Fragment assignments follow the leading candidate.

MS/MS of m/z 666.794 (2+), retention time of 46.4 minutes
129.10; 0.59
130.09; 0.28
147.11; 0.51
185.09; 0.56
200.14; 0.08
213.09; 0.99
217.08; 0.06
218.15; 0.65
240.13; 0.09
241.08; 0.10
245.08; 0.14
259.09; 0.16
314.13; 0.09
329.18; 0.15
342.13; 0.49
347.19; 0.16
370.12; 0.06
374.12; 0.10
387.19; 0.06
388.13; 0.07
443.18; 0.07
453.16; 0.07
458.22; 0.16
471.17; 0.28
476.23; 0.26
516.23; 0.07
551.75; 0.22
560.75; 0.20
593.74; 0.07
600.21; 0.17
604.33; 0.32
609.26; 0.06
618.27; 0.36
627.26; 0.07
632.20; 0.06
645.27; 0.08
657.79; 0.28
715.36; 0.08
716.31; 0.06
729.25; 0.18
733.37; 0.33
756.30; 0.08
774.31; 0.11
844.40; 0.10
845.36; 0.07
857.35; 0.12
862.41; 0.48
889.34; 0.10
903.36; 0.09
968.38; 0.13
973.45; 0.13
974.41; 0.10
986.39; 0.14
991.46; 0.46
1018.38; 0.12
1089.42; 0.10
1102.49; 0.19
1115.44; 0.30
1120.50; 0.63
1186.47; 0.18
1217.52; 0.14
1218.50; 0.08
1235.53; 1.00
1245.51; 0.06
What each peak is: 147.11 [y(1) +K], 218.15 [y(2) +A], 347.19 [y(3) +E], 476.23 [y(4) +E], 604.33 [y(5) +K], 733.37 [y(6) +E], 862.41 [y(7) +E], 991.46 [y(8) +E], 1120.50 [y(9) +E], 560.75 [y(9)^2+], 1235.53 [y(10) +D], 618.27 [y(10)^2+], 213.09 [b(2) +PD], 342.13 [b(3) +E], 471.17 [b(4) +E], 600.21 [b(5) +E], 729.25 [b(6) +E], 857.35 [b(7) +K], 986.39 [b(8) +E], 1115.44 [b(9) +E], 1186.47 [b(10) +A], 593.74 [b(10)^2+], 129.10 [y(1)-H2O], 130.09 [y(1)-NH3], 200.14 [y(2)-H2O], 329.18 [y(3)-H2O], 458.22 [y(4)-H2O], 715.36 [y(6)-H2O], 844.40 [y(7)-H2O], 973.45 [y(8)-H2O], 1102.49 [y(9)-H2O], 551.75 [y(9)-H2O^2+], 1217.52 [y(10)-H2O], 1218.50 [y(10)-NH3], 609.26 [y(10)-H2O^2+], 453.16 [b(4)-H2O], 968.38 [b(8)-H2O], 185.09 [a(2)], 314.13 [a(3)], 443.18 [a(4)], 657.79 [parent-H2O^2+], 217.08 [internal DE-CO], 241.08 [internal EE-H2O], 245.08 [internal DE], 259.09 [internal EE], 370.12 [internal EEE-H2O], 374.12 [internal DEE], 387.19 [internal EEK], 388.13 [internal EEE], 516.23 [internal EEEK]
Match: PDEEEEKEEAK
Certainty: 99%
Alternative assignments: n/a
Chemical formula: C54H85N13O26 | Explained intensity: 91% | Bond coverage: 10 of 10 | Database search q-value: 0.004 | Protein: Zinc finger CCHC domain-containing protein 17 (ZCCHC17, Q9NP64) | Location: 159-169 | Taxon: Homo sapiens | Precursor neutral mass: 1331.573 Da | Cleavage: one end was not made by the enzyme

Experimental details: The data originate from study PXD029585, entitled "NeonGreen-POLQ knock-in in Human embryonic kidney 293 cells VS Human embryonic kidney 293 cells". Species sampled: Homo sapiens. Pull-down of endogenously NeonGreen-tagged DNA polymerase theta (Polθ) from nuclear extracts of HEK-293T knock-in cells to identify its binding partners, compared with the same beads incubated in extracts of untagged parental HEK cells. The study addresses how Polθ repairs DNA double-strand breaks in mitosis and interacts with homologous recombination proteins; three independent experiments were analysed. Digestion: trypsin. MS/MS on Orbitrap Exploris 480, fragmentation by HCD.